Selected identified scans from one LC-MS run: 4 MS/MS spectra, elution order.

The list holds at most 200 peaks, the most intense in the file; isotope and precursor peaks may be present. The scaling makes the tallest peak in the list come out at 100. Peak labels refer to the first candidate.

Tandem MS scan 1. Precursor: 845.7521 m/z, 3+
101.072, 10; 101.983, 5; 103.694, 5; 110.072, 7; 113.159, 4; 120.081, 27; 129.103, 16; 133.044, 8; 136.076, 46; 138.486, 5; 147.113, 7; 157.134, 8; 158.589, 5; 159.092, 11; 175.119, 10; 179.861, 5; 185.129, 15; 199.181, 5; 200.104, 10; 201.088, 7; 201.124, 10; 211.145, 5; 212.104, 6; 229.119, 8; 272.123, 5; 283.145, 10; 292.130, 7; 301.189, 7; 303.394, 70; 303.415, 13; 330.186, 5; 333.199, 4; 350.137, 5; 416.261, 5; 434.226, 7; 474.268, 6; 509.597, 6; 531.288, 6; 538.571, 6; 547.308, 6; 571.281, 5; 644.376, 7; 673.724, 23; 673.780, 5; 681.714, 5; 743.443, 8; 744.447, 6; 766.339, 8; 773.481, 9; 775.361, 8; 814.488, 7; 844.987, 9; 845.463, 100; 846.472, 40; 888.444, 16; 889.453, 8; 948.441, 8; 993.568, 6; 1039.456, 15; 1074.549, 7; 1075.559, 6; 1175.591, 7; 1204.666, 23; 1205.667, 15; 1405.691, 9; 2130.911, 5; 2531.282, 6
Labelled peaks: imm(Y) at 136.076; y11 at 1204.666; y1-H2O at 129.103; y11 M+1 at 1205.667; b9 at 1039.456; imm(Q) at 101.072; y7 at 773.481; imm(C(cam)) at 133.044; b7 at 766.339; y1 at 147.113; y4 at 434.226; imm(H) at 110.072; y9 at 993.568; y5 at 547.308; int(GDV) at 272.123
Best hit: EHLGDVDLC(+57.02)YQPNGYLILASEK picked at isotope +1 - 0.90
Modified residues: carbamidomethylation on C9
Matched intensity: 24%
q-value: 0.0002

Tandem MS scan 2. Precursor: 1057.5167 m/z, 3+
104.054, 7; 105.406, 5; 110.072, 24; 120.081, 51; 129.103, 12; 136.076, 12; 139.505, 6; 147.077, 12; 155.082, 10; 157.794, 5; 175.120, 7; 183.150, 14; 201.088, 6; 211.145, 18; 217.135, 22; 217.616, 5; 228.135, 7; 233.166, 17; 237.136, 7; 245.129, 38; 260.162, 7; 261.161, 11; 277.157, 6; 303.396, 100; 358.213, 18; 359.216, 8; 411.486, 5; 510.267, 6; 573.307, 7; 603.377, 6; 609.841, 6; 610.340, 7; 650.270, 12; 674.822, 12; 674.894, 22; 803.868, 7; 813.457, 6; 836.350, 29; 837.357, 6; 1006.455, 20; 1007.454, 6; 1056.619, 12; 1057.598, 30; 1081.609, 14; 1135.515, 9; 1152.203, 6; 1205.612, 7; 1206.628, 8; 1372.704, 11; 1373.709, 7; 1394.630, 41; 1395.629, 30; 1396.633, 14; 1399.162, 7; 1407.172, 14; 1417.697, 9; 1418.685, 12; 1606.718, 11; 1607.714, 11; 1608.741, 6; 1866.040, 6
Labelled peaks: imm(F) at 120.081; y12 at 1394.630; b2 at 245.129; y12 M+1 at 1395.629; y7 at 836.350; imm(H) at 110.072; a2 at 217.135; y9 at 1006.455; b3 at 358.213; int(PL) at 211.145; y12 M+2 at 1396.633; b11 at 1081.609; int(PL-CO) at 183.150; y6 at 650.270; imm(Y) at 136.076; y14 at 1606.718; y14 M+1 at 1607.714; int(PG) at 155.082; b27 2+ at 1417.697; b3 M+1 at 359.216; y1 at 175.120; imm(M) at 104.054; int(VH) at 237.136; b12 2+ M+1 at 610.340; y7 M+1 at 837.357; b12 2+ at 609.841; y9 M+1 at 1007.454
Best hit: FPLPGVNSGLVHVMNPDPYQGIWGGSNC(+57.02)R picked at isotope +2 - 0.90
Modified residues: carbamidomethylation on C28
Matched intensity: 53%
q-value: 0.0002

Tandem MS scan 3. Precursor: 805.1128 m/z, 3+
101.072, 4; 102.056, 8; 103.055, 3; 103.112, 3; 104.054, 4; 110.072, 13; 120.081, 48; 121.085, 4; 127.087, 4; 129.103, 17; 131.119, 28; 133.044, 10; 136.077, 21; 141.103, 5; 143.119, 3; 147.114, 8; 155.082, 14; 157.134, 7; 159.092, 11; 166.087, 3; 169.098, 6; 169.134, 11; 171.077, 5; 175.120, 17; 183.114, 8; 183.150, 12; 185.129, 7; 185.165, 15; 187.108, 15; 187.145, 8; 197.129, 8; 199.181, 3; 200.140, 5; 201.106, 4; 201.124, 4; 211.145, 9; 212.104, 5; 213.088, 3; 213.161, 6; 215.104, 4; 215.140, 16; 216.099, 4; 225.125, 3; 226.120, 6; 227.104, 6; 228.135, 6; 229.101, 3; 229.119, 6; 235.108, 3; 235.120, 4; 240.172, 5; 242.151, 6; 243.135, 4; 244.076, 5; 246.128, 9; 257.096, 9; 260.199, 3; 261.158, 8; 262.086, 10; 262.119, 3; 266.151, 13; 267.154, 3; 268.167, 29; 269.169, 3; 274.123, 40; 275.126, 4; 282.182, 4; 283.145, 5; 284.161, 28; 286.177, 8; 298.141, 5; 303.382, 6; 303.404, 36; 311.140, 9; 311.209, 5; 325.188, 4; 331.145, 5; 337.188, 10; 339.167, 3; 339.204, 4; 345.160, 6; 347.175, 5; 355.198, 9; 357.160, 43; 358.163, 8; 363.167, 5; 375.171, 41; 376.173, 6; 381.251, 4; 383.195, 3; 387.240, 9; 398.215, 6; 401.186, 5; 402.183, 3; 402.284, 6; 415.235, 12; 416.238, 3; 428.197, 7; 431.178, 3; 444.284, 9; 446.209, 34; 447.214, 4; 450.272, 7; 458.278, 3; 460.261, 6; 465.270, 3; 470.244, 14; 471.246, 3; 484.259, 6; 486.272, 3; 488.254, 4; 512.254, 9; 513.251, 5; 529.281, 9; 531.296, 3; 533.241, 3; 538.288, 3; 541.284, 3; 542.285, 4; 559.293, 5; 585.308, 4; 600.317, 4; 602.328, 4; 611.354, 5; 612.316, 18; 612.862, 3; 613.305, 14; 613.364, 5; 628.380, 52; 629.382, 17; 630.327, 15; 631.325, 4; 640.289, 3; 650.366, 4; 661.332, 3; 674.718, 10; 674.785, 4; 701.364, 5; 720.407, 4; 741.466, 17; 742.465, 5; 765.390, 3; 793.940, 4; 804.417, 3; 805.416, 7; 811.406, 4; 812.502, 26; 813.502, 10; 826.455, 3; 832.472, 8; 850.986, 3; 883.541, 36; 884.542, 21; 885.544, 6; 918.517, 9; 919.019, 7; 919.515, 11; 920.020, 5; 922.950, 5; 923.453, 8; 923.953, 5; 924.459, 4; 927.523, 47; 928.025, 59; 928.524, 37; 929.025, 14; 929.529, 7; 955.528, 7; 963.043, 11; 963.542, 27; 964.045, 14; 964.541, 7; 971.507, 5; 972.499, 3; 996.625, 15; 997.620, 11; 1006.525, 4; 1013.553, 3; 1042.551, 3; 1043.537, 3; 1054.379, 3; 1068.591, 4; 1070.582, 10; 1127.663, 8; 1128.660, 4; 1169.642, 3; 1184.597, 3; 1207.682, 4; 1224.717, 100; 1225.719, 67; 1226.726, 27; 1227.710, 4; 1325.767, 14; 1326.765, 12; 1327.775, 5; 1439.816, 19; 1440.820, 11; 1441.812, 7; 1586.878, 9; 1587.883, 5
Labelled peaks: y11 at 1224.717; y11 M+1 at 1225.719; y17 2+ M+1 at 928.025; y5 at 628.380; imm(F) at 120.081; y17 2+ at 927.523; b3-H2O at 357.160; b3 at 375.171; b2 at 274.123; y17 2+ M+2 at 928.524; y8 at 883.541; int(C(+57.02)TIA) at 446.209; int(PGL) at 268.167; y18 2+ M+1 at 963.542; y11 M+2 at 1226.726; y7 at 812.502; y8 M+1 at 884.542; y13 at 1439.816; y1 at 175.120; y6 at 741.466; y5 M+1 at 629.382; int(TI) at 215.140; y9 at 996.625; int(PGLFNT) at 630.327; y17 2+ M+3 at 929.025; b4-H2O at 470.244; y18 2+ M+2 at 964.045; int(PG) at 155.082; y12 at 1325.767; int(PGLF) at 415.235; int(LP-CO) at 183.150; y12 M+1 at 1326.765; y18 2+ at 963.043; y17-H2O 2+ M+2 at 919.515; y13 M+1 at 1440.820; y9 M+1 at 997.620; imm(C(cam)) at 133.044; y7 M+1 at 813.502; int(C(+57.02)T) at 262.086; int(PEK-H2O) at 337.188; int(PEK) at 355.198; y14 at 1586.878; a2 at 246.128; int(PGLFN) at 529.281; int(LP) at 211.145; y17-H2O 2+ at 918.517; int(TI-CO) at 187.145; int(LF) at 261.158; int(TIA) at 286.177; b3-H2O M+1 at 358.163; int(TI-H2O) at 197.129; imm(E) at 102.056; y10 at 1127.663; int(IA) at 185.129; y18 2+ M+3 at 964.541; y13 M+2 at 1441.812; int(IA-CO) at 157.134; y17-H2O 2+ M+1 at 919.019; int(PMLAA) at 484.259; int(APG) at 226.120; b3 M+1 at 376.173; int(FNT-H2O) at 345.160; a4 at 460.261; int(PE) at 227.104; y8 M+2 at 885.544; int(AP) at 169.098; y3 at 402.284; y6 M+1 at 742.465; y14 M+1 at 1587.883; a3 at 347.175; int(C(+57.02)T-H2O) at 244.076; y5-NH3 at 611.354; b5 at 559.293; int(AP-CO) at 141.103; y17-H2O 2+ M+3 at 920.020; y12 M+2 at 1327.775; int(FNT) at 363.167; y11 2+ M+1 at 613.364; imm(M) at 104.054; b4 at 488.254; int(IAPG) at 339.204; imm(F) M+1 at 121.085; int(PGLFNT) M+1 at 631.325; int(PM-CO) at 201.106; int(C(+57.02)TIA) M+1 at 447.214; int(IAP) at 282.182; y14 2+ at 793.940; int(NT) at 216.099; y11-NH3 at 1207.682; b2 M+1 at 275.126; y10 M+1 at 1128.660; int(PG-CO) at 127.087; b5-H2O M+1 at 542.285; y13 2+ at 720.407; b4-H2O M+1 at 471.246; a5 at 531.296; b8 at 826.455; int(PGLF) M+1 at 416.238; y11 2+ at 612.862; int(FN) at 262.119; b5-H2O at 541.284; int(PGL) M+1 at 269.169; int(PM) at 229.101
Best hit: IC(+57.02)TIAPGLFNTPMLAALPEKVR picked at isotope +1 - 0.99
Modified residues: carbamidomethylation on C2
Matched intensity: 68%
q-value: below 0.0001
Protein match: 3-hydroxyacyl-CoA dehydrogenase type-2 (scu, O18404)

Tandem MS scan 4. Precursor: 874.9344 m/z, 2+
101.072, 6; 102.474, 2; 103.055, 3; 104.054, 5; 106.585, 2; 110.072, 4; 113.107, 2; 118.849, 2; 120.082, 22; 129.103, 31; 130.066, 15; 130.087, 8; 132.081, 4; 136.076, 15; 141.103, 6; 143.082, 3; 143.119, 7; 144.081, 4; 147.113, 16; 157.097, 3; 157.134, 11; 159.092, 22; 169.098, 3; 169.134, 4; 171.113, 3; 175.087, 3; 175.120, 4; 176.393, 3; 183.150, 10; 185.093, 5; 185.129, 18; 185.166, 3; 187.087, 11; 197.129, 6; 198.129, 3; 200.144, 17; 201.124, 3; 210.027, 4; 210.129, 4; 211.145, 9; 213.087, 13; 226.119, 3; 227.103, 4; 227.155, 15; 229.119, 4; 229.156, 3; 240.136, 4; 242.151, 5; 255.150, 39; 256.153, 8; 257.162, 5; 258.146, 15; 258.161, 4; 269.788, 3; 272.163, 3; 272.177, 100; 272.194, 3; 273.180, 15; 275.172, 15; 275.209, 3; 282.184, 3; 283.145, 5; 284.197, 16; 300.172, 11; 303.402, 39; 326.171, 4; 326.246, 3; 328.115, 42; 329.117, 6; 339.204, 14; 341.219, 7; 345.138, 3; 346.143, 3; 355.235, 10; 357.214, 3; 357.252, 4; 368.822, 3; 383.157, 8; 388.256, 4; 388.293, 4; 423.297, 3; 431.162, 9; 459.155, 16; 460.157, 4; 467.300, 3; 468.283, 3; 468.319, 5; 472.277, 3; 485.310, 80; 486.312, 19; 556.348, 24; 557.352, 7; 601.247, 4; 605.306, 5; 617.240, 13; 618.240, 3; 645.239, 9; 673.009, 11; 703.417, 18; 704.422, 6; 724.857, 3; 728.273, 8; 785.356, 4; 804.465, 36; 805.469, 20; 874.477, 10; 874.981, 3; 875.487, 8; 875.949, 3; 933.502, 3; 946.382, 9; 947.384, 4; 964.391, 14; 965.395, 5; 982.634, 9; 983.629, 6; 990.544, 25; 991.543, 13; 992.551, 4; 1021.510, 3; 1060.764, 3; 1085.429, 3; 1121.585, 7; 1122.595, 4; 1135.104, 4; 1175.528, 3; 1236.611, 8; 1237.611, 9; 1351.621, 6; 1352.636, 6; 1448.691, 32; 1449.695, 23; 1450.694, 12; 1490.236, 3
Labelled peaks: a2 at 272.177; y4 at 485.310; int(PDD) at 328.115; y7 at 804.465; y12 at 1448.691; y1-H2O at 129.103; y8 at 990.544; y5 at 556.348; y12 M+1 at 1449.695; imm(W) at 159.092; imm(F) at 120.082; y7 M+1 at 805.469; y4 M+1 at 486.312; y6 at 703.417; y1 at 147.113; int(PDDM) at 459.155; y2 at 275.172; y2-NH3 at 258.146; a2 M+1 at 273.180; int(PIQ) at 339.204; y8 M+1 at 991.543; int(PD) at 213.087; y12 M+2 at 1450.694; b2 at 300.172; int(IP-CO) at 183.150; int(IP) at 211.145; int(PDDMW) at 645.239; y10 M+1 at 1237.611; y10 at 1236.611; y1-NH3 at 130.087; y5 M+1 at 557.352; y9 at 1121.585; int(PDD) M+1 at 329.117; imm(Q) at 101.072; y6 M+1 at 704.422; int(AP-CO) at 141.103; int(IQ) at 242.151; y2-H2O at 257.162; imm(M) at 104.054; int(PD-CO) at 185.093; y3 at 388.256; y9 M+1 at 1122.595; int(IPD) at 326.171; int(PDDM) M+1 at 460.157; y8 M+2 at 992.551; y12 2+ at 724.857; y4-NH3 at 468.283; int(AP) at 169.098; int(API) at 282.184; y4-H2O at 467.300
Best hit: WIPDDMWTFAPIQK picked at isotope +1 - 0.99
Modified residues: none
Matched intensity: 59%
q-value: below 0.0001
Protein match: RE54691p (Dmel\CG3803, Q9W1F5)

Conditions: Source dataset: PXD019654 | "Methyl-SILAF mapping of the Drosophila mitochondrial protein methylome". The sample was taken from Drosophila melanogaster. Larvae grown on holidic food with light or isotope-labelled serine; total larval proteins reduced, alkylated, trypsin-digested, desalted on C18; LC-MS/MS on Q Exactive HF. Peptides were generated by digestion with trypsin. The experiment used HCD for fragmentation.